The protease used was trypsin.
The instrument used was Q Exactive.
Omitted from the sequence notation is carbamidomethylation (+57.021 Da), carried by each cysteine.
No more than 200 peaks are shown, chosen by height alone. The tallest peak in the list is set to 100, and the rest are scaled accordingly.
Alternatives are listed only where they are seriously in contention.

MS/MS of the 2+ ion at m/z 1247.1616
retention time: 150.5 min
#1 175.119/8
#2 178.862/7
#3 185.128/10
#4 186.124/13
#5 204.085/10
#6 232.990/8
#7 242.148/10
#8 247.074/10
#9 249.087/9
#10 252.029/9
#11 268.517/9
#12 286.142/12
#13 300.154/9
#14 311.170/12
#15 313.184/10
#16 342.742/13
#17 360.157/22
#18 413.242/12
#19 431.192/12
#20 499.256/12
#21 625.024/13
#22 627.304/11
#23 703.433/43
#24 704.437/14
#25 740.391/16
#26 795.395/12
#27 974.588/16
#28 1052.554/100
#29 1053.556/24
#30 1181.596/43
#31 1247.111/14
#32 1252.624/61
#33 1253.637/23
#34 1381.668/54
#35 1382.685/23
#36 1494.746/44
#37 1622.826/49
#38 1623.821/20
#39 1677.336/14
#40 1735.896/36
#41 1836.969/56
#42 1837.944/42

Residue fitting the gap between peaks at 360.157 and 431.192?
Subtraction gives 71.035, which matches the residue mass of alanine (A) (71.037).

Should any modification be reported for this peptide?
None.

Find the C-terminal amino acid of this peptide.
Arginine, written R.

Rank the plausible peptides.
MDLALLTLQIEAEPLYQTFQR
Estimated confidence: near certain, 99%

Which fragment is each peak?
y1+ = 175.119 | internal LA = 185.128 | internal LQ = 242.148 | b2+ = 247.074 | internal DLA = 300.154 | b3+ = 360.157 | b4+ = 431.192 | b7-H2O+ = 740.391 | y8+ = 1052.554 | y8+ isotope = 1053.556 | y9+ = 1181.596 | y10+ = 1252.624 | y10+ isotope = 1253.637 | y11+ = 1381.668 | y12+ = 1494.746 | y13+ = 1622.826 | y13+ isotope = 1623.821 | y14+ = 1735.896 | y15+ = 1836.969